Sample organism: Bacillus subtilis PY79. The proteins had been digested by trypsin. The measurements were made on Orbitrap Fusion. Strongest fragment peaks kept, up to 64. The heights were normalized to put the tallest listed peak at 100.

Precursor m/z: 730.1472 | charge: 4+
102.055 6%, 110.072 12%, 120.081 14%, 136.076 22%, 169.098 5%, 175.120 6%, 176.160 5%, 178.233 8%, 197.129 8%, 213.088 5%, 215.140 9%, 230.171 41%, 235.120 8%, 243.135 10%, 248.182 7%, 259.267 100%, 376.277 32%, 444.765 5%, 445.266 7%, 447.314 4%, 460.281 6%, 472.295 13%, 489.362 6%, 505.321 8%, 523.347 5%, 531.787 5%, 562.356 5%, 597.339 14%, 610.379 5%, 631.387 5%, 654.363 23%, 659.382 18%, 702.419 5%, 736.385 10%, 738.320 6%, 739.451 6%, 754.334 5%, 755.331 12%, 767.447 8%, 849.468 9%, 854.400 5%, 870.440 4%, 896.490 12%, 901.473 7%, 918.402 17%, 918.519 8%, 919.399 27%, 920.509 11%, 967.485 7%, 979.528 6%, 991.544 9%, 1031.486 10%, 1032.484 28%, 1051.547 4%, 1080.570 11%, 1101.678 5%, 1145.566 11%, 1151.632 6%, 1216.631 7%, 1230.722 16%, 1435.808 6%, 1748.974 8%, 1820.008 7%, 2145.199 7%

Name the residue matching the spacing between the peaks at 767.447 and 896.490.
The residue matching the gap of 129.043 is glutamate (E), residue mass 129.043.

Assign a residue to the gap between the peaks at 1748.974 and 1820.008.
The residue mass of alanine (A) is 71.037, which matches the gap of 71.034.

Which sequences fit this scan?
[+229.1629]-VMHGLETTAAELEELSK[+229.1629]DEK[+229.1629]
Probability: 99%

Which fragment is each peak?
102.055 is imm. E | 110.072 is imm. H | 230.171 is tag ion | 376.277 is y(1) | 460.281 is b(2) | 505.321 is y(2) | 597.339 is b(3) | 654.363 is b(4) | 739.451 is a(5) | 767.447 is b(5) | 896.490 is b(6) | 979.528 is b(7)-H2O | 1080.570 is b(8)-H2O | 1435.808 is y(8) | 1748.974 is y(11) | 1820.008 is y(12)

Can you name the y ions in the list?
y1, y2, y8, y11 and y12.

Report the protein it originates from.
Bis(5'-nucleosyl)-tetraphosphatase PrpE [asymmetrical] (prpE, O31614), residues 91 to 110.

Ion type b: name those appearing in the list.
b2, b3, b4, b5 and b6.